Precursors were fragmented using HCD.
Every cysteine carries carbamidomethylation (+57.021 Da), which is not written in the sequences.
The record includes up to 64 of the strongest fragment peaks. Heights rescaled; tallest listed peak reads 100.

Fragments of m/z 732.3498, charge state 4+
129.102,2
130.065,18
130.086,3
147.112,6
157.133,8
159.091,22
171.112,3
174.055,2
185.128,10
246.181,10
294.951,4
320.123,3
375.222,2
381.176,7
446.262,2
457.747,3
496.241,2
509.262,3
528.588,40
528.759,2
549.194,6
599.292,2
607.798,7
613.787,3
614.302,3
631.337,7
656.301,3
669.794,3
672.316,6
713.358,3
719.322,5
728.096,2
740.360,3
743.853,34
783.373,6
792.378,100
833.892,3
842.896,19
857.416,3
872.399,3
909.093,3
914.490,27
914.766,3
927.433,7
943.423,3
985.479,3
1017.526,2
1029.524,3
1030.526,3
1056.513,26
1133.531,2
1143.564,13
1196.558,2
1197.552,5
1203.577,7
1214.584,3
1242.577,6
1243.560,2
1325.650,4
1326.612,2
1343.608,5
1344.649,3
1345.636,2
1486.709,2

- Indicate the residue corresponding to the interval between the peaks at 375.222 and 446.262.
  The residue mass of alanine (A) is 71.037, which matches the gap of 71.040.

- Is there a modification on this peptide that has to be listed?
  The answer is no.

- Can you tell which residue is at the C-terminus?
  K (lysine).

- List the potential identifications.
  #1 LAEYVHGSQAWTPPADGEGAGKEEAEVK: 99%

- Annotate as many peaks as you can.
  129.102 is y(1)-H2O, 130.086 is y(1)-NH3, 147.112 is y(1), 157.133 is a(2), 159.091 is imm. W, 185.128 is b(2), 246.181 is y(2), 375.222 is y(3), 381.176 is int(PPAD), 446.262 is y(4), 496.241 is y(15)+++, 509.262 is y(10)++, 528.588 is y(16)+++, 528.759 is b(10)++, 672.316 is b(12)++, 713.358 is b(6), 728.096 is p-NH3++++, 743.853 is y(15)++, 783.373 is y(16)-H2O++, 792.378 is y(16)++, 833.892 is y(17)-H2O++, 842.896 is y(17)++, 857.416 is b(8), 914.766 is y(26)+++, 927.433 is b(27)+++, 985.479 is b(9), 1017.526 is y(10), 1056.513 is b(10), 1203.577 is y(12), 1242.577 is b(11), 1325.650 is b(12)-H2O, 1326.612 is b(12)-NH3, 1486.709 is y(15)

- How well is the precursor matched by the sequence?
  Theoretical m/z = 732.3518, thus error = -2.7 ppm.

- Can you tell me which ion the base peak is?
  The ion y(16)++ gives the peak at m/z 792.378; it corresponds to the last 16 residues (PPADGEGAGKEEAEVK), charge 2+.

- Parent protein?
  Tripartite motif-containing protein 44 (TRIM44, Q96DX7), residues 57 to 84.

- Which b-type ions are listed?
  b2, b6, b8, b9, b10, b11, b12 and b27.